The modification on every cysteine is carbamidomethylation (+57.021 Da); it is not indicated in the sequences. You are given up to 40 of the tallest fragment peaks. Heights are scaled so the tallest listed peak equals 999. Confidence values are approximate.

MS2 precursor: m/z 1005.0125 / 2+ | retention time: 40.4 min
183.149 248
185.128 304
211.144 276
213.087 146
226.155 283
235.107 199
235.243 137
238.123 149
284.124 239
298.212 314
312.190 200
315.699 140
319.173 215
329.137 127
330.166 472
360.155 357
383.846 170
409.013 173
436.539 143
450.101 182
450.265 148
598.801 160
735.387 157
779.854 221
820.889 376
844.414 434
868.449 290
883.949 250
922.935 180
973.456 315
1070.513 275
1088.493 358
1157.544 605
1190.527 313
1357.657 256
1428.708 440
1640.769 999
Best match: LALAPDASLSSDTATAYSVR 90%
Molecular formula: C86H141N23O32
Calculated monoisotopic mass: 2008.0113 Da
Bonds covered: 8 of 19
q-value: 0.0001
Precursor neutral mass: 2008.010 Da
Identified fragments: 185.128 is b2, 284.124 is int APD, 298.212 is b3, 820.889 is y16^2+, 868.449 is y8, 1070.513 is y10, 1157.544 is y11, 1357.657 is y13, 1428.708 is y14, 1640.769 is y16

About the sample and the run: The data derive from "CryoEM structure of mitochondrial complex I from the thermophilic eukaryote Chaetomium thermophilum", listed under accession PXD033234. This sample is of Thermochaetoides thermophila origin. Conditions of this sample: material: purified mitochondrial complex I. Proteolysis was carried out with trypsin. Spectra were acquired by HCD fragmentation; the instrument was Orbitrap Fusion Lumos.